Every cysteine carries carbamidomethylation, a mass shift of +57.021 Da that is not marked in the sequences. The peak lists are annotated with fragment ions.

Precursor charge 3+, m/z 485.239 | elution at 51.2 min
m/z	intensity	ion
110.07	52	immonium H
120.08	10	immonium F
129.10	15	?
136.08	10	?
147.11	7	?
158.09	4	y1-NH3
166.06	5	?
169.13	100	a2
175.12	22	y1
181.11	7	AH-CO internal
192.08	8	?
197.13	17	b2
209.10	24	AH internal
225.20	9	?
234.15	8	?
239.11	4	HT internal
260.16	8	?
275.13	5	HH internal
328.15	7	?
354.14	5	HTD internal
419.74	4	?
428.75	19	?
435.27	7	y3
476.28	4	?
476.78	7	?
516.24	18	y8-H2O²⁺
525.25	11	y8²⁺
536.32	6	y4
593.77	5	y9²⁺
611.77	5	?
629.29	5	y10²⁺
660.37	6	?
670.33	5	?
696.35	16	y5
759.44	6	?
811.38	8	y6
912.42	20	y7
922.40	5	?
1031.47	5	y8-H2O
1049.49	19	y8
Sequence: [Delta:H(2)C(2)]-AVAHHTDCTFIR (0.85)
PTMs: an acetaldehyde adduct on the N-terminus; Organism: Homo sapiens; Measured neutral mass: 1452.695 Da; Order not fixed by the main ion series: A1-V2, F10-I11

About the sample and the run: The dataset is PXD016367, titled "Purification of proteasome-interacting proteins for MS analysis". The sample originates from Homo sapiens. Sample details: strain: HCT116; material: cells; genotype: PSMD6-EGFP-3xFLAG knock-in (homozygous); treatment: formaldehyde cross-linking 0.2%; extract: anti-FLAG pull-down, FLAG peptide elution. The digestion used trypsin. How were the spectra acquired? On Q Exactive, using HCD.